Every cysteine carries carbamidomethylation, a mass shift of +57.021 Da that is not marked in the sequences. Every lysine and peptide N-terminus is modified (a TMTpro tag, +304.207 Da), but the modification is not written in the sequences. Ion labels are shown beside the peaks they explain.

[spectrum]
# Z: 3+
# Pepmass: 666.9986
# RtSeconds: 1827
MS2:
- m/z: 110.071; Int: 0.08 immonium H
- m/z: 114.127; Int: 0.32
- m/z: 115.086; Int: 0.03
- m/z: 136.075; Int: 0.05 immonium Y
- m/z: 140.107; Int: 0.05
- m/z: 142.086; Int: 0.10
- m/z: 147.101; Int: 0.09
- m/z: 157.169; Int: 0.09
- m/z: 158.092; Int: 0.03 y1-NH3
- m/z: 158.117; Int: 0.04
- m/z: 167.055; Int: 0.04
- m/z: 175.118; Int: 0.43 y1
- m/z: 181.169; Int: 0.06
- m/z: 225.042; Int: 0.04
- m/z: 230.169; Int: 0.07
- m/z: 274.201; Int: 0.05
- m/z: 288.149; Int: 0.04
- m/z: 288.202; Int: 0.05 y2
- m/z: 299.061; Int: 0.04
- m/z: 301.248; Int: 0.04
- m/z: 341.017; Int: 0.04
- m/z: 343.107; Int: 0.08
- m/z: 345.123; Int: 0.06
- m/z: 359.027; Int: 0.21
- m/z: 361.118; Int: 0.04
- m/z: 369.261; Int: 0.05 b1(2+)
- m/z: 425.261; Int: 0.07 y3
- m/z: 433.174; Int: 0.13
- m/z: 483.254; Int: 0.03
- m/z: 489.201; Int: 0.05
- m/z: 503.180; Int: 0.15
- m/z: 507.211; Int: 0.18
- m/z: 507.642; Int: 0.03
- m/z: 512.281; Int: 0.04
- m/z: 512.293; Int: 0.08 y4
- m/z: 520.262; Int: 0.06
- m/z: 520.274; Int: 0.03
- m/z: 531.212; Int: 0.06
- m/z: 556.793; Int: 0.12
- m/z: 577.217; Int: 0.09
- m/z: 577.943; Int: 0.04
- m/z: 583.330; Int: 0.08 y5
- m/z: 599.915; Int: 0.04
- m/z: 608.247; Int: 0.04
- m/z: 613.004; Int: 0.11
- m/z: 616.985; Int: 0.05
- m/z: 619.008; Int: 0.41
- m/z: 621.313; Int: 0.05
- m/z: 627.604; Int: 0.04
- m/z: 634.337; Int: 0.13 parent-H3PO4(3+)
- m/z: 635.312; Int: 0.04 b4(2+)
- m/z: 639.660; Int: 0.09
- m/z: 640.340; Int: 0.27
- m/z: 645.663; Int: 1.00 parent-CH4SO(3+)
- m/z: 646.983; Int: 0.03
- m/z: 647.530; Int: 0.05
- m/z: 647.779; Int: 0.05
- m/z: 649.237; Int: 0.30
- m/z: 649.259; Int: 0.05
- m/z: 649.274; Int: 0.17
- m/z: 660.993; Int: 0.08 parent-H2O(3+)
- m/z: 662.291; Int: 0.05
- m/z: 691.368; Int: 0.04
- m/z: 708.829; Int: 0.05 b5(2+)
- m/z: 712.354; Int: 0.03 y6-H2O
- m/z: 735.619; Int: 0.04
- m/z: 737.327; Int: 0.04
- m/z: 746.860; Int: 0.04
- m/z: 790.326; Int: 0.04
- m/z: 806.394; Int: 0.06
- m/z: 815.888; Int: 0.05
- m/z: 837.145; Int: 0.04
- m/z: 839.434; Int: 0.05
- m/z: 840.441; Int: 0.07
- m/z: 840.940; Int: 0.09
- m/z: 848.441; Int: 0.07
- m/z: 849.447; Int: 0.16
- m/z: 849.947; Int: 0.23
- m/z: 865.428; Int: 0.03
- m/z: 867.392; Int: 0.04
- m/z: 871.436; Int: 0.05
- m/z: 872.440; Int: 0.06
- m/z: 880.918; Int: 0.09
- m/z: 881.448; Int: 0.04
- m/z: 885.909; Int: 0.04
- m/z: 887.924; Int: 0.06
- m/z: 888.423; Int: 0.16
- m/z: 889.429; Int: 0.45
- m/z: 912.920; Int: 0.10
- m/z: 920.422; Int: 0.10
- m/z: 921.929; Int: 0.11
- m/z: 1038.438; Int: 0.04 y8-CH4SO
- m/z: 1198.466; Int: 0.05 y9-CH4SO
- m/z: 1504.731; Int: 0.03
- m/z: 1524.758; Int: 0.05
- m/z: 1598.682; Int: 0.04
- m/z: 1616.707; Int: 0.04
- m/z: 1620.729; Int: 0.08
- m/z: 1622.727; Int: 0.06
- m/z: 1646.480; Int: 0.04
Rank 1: KCY[Phospho]EM[Oxidation]ASHLR
Confidence: fairly high, 90%
PTMs: phosphorylation on Y3 and oxidation on M5
Monoisotopic mass: 1997.9714 Da
Matched intensity: 25%
Backbone bonds with an ion: 7 of 9
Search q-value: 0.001
Protein match: Profilin-1 (PFN1, P07737)
Location: 127-136
Protein's organism: Homo sapiens
Precursor neutral mass: 1997.974 Da
Stretches of unproven order: C2-E4

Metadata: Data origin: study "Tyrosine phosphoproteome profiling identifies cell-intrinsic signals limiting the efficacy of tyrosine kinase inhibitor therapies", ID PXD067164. The sample under study is from Homo sapiens. Recorded for this sample: material: cultured cancer cells; medium: RPMI-1640 with 10% FBS; extract: phosphotyrosine peptide immunoprecipitation then Fe-NTA enrichment. The protease here was trypsin. Peptides were fragmented with HCD and the spectra were recorded on Orbitrap Exploris 480.